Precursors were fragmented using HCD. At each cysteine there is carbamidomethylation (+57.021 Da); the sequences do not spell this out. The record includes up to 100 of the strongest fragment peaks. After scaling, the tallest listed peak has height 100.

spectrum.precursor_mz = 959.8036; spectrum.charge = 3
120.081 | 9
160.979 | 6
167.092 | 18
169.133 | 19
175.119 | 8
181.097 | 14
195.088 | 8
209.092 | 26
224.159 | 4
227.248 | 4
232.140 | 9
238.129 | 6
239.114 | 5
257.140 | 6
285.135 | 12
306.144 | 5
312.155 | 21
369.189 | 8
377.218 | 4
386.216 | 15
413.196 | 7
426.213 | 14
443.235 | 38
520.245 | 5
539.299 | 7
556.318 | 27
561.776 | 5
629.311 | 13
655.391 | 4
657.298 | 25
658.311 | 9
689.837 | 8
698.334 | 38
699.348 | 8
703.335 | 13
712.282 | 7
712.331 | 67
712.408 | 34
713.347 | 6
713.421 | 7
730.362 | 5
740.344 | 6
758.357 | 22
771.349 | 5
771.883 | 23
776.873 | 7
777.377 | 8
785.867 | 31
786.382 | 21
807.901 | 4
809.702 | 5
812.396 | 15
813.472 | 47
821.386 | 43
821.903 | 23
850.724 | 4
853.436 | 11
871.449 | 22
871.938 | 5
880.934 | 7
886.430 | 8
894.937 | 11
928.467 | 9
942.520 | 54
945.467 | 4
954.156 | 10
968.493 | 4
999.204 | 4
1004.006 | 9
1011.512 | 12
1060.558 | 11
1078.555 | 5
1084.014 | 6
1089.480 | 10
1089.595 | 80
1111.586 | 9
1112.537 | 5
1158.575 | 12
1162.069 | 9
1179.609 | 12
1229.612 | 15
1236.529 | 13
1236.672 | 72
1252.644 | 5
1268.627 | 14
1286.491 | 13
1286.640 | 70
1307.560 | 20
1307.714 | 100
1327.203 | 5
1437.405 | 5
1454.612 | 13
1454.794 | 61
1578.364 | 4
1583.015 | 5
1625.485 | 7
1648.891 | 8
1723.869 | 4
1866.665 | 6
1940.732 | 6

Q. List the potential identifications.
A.
#1 [-17.0265]-QPPVDHTLGTEAGHFAFFETGVLGPGGR: very high

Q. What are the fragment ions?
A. 1286.640 -> y25++, 712.331 -> b14++, 821.386 -> b16++, 443.235 -> y5, 712.408 -> y8, 785.867 -> b15++, 556.318 -> y6, 209.092 -> b2, 657.298 -> b6, 758.357 -> b7, 312.155 -> int PVD, 386.216 -> y4, 181.097 -> a2, 426.213 -> y5-NH3, 703.335 -> b14-H2O++, 928.467 -> b9, 120.081 -> immonium F, 232.140 -> y2, 369.189 -> y4-NH3, 175.119 -> y1, 777.377 -> b15-H2O++ 13C, 539.299 -> y6-NH3, 776.873 -> b15-H2O++, 413.196 -> int AGHF, 740.344 -> b7-H2O, 520.245 -> b5, 306.144 -> b3, 655.391 -> y7

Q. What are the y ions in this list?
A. y1, y2, y4, y5, y6, y7, y8 and y25.